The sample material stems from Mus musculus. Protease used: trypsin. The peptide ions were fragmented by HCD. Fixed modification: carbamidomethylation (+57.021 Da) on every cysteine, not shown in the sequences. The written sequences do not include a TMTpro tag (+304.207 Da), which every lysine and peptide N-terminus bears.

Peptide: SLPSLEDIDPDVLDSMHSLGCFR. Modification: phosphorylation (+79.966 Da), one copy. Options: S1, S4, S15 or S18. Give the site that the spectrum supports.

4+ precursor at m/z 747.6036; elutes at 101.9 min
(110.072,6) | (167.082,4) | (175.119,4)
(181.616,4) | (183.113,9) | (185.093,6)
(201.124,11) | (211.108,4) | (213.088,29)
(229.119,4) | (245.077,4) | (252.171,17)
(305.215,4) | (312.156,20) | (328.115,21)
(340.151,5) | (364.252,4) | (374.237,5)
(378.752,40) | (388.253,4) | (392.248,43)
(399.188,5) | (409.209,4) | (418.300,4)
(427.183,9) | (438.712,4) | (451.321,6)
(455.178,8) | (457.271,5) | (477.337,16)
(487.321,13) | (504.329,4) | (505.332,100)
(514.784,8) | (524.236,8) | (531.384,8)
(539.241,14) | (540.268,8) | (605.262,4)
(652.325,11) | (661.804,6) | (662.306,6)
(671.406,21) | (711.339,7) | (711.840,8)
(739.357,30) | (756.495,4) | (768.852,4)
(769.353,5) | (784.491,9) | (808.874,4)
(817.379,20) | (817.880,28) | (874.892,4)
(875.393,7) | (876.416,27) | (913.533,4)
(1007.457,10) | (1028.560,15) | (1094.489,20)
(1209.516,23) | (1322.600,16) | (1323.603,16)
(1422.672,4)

Agreement with b1 at 392.248 and b2 at 505.332 is found for S4 but not for S1. Judged by y14²⁺ at 817.379, y9 at 1094.489 and y10 at 1209.516, the fit is to S4 and not to S15. A modification at S4 accounts for y6 at 739.357, y7 at 876.416 and y10 at 1209.516, whereas one at S18 does not. The peptide is SLPS[Phospho]LEDIDPDVLDSMHSLGCFR; the site is S4.

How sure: 0.99
Marked peaks:
y1 175.12
y4 539.24
y5 652.33
y6 739.36
y7 876.42
y7²⁺ 438.71
y8 1007.46
y9 1094.49
y10 1209.52
y10²⁺ 605.26
y11 1322.60
y11²⁺ 661.80
y12²⁺ 711.34
y13²⁺ 768.85
y14²⁺ 817.38
y15²⁺ 874.89
b1 392.25
b2 505.33
b2-H2O 487.32
b4-H3PO4 671.41
b5-H3PO4 784.49
b6-H3PO4 913.53
b7-H3PO4 1028.56
a1 364.25
a2 477.34
int SL-H2O 183.11
int DP-CO 185.09
int SL 201.12
int DP 213.09
int DI 229.12
int ED 245.08
int PDV 312.16
int DPD 328.12
int DPDV 427.18
int PDVLD 540.27
immonium H 110.07
whole tag 305.22
y11²⁺+i 662.31
y12²⁺+i 711.84
y13²⁺+i 769.35
y14²⁺+i 817.88
y15²⁺+i 875.39
y11+i 1323.60